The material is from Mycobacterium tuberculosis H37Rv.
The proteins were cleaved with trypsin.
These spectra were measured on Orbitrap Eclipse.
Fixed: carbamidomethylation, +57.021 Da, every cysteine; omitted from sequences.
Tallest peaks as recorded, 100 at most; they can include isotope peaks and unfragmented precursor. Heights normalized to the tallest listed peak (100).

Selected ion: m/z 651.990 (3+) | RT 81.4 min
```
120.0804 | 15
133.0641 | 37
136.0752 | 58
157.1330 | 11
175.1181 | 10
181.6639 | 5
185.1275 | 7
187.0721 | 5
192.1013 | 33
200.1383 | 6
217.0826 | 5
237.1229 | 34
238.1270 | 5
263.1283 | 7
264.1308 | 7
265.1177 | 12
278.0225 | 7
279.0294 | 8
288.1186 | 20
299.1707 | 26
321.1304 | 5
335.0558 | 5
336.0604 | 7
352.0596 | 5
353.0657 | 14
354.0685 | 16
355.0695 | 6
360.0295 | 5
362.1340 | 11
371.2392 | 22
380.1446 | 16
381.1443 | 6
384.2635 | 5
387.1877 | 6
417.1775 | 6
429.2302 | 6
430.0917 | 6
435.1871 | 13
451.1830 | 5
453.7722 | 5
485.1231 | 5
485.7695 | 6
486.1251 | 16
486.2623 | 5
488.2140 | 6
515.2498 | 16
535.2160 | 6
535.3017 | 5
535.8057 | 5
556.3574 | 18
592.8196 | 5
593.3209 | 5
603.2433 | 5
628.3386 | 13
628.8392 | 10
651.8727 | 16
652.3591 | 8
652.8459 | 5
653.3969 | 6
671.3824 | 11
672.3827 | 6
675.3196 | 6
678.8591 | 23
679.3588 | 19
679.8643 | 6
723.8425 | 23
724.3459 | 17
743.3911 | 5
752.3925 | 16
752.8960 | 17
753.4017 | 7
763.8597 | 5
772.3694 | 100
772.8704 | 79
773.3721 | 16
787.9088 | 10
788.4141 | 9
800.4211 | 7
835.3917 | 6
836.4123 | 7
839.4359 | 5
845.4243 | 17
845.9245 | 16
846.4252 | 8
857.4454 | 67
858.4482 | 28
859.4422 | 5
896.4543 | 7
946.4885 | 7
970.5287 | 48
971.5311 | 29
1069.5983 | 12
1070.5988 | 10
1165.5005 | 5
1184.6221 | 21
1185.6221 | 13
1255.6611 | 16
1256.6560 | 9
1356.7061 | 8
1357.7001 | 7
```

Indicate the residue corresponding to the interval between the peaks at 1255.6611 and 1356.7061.
The spacing of 101.0450 matches threonine (T), whose residue mass is 101.0477.

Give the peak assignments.
- 175.1181: y1 +R
- 371.2392: y3 +PV
- 556.3574: y5 +GK
- 671.3824: y6 +D
- 800.4211: y7 +E
- 857.4454: y8 +G
- 429.2302: y8 2+
- 970.5287: y9 +L
- 485.7695: y9 2+
- 1069.5983: y10 +V
- 535.3017: y10 2+
- 1184.6221: y11 +D
- 592.8196: y11 2+
- 1255.6611: y12 +A
- 628.3386: y12 2+
- 1356.7061: y13 +T
- 678.8591: y13 2+
- 752.3925: y14 2+ +F
- 787.9088: y15 2+ +A
- 845.4243: y16 2+ +D
- 265.1177: b2 +YT
- 380.1446: b3 +D
- 451.1830: b4 +A
- 839.4359: y8-H2O
- 743.3911: y14-H2O 2+
- 836.4123: y16-H2O 2+
- 362.1340: b3-H2O
- 237.1229: a2
- 187.0721: int DA
- 217.0826: int TD
- 288.1186: int TDA
- 387.1877: int TADV
- 435.1871: int TDAF
- 120.0804: imm F
- 136.0752: imm Y
- 238.1270: a2 iso1
- 381.1443: b3 iso1
- 535.8057: y10 2+ iso1
- 593.3209: y11 2+ iso1
- 628.8392: y12 2+ iso1
- 672.3827: y6 iso1
- 679.3588: y13 2+ iso1
- 679.8643: y13 2+ iso2
- 752.8960: y14 2+ iso1
- 753.4017: y14 2+ iso2
- 788.4141: y15 2+ iso1
- 845.9245: y16 2+ iso1
- 846.4252: y16 2+ iso2
- 858.4482: y8 iso1
- 971.5311: y9 iso1
- 1070.5988: y10 iso1
- 1185.6221: y11 iso1
- 1256.6560: y12 iso1
- 1357.7001: y13 iso1

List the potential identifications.
YTDAFTADVLGEDGKPVR
Conf.: 0.99
Alternatives: none found

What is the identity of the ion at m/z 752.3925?
m/z 752.3925 is y14 2+: the last 14 residues (FTADVLGEDGKPVR), charge 2+.

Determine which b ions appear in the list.
b2, b3 and b4.